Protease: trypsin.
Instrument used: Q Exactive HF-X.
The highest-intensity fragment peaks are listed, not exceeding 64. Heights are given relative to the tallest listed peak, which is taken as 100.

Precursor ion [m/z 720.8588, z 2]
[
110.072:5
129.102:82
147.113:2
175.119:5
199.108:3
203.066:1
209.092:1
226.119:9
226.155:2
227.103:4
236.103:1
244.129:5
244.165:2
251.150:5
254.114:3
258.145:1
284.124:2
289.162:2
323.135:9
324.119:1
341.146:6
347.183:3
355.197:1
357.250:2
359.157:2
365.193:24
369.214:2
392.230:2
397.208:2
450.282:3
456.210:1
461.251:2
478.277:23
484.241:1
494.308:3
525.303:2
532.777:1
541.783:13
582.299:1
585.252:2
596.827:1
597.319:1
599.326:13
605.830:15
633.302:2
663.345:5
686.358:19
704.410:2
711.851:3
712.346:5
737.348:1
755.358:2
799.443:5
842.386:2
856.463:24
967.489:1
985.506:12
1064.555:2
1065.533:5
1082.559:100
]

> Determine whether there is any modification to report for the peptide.
Modifications to report: none.

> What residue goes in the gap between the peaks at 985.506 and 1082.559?
Gap of 97.053 observed, consistent with residue mass 97.053 for proline (P).

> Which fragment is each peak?
mz,ion
175.119,y1
289.162,y2
599.326,y5
686.358,y6
799.443,y7
856.463,y8
985.506,y9
1082.559,y10
541.783,y10²⁺
605.830,y11²⁺
663.345,y12²⁺
359.157,b3
456.210,b4
585.252,b5
755.358,b7
842.386,b8
582.299,y5-NH3
967.489,y9-H2O
1064.555,y10-H2O
1065.533,y10-NH3
532.777,y10-H2O²⁺
596.827,y11-H2O²⁺
597.319,y11-NH3²⁺
341.146,b3-H2O
737.348,b7-H2O
203.066,a2
711.851,prec-H2O²⁺
712.346,prec-NH3²⁺
199.108,int(PE-CO)
209.092,int(PE-H2O)
226.155,int(KP)
227.103,int(PE)
244.129,int(DK)
258.145,int(GLS)
284.124,int(PEG)
355.197,int(KPE)
397.208,int(PEGL)
484.241,int(PEGLS)

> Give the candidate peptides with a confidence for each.
DDKPEGLSPNVNR 99%

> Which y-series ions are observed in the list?
y1, y2, y5, y6, y7, y8, y9, y10, y11 and y12.

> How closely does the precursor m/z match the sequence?
The calculated m/z comes out at 720.8575, for an error of +1.8 ppm.